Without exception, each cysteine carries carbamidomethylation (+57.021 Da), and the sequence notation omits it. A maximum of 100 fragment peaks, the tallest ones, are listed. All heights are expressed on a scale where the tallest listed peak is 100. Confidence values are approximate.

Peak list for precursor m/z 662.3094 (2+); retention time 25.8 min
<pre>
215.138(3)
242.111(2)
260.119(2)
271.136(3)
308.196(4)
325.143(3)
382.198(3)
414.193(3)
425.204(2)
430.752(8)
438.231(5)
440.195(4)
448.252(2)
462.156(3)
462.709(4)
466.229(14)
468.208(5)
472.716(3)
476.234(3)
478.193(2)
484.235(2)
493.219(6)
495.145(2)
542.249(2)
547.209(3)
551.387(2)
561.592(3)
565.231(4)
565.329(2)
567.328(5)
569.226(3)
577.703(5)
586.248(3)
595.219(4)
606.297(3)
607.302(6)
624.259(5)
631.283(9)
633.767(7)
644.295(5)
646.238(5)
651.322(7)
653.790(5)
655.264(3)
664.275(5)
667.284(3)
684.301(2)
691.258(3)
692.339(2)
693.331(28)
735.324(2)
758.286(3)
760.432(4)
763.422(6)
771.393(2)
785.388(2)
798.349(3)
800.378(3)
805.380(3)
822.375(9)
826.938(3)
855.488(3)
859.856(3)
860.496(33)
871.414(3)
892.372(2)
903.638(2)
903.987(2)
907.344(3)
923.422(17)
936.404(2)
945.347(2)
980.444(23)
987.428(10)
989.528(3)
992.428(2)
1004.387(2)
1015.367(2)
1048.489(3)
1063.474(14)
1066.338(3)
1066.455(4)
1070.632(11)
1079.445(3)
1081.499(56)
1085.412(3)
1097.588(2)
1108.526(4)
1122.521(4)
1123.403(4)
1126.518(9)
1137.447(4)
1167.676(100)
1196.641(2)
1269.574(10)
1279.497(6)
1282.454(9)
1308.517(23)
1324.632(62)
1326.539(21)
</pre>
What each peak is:
ion	m/z
y3 +CWK	493.22
y4 +I	606.30
y5 +S	693.33
y6 +E	822.38
y7 +T	923.42
y8 +G	980.44
y9 +T	1081.50
b6	631.28
y9-H2O	1063.47
b5-H2O	484.24
a2	215.14
p-NH3++	653.79
Leading candidate: ELTGTESICWK - 99%
Formula: C57H90N14O20S
Monoisotopic mass: 1322.6177 Da
Mass error: -10.1 ppm
Bond coverage: 7 of 10
Neutral mass: 1322.604 Da
Order not shown by the fragments: E1-L2, C9-K11

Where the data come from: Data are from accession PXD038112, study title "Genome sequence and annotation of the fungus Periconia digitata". The sample comes from Periconia digitata. Sample conditions: strain: Y3 (CNCM I-4278); material: mycelium. Digestion: trypsin. Source instrument: timsTOF Pro.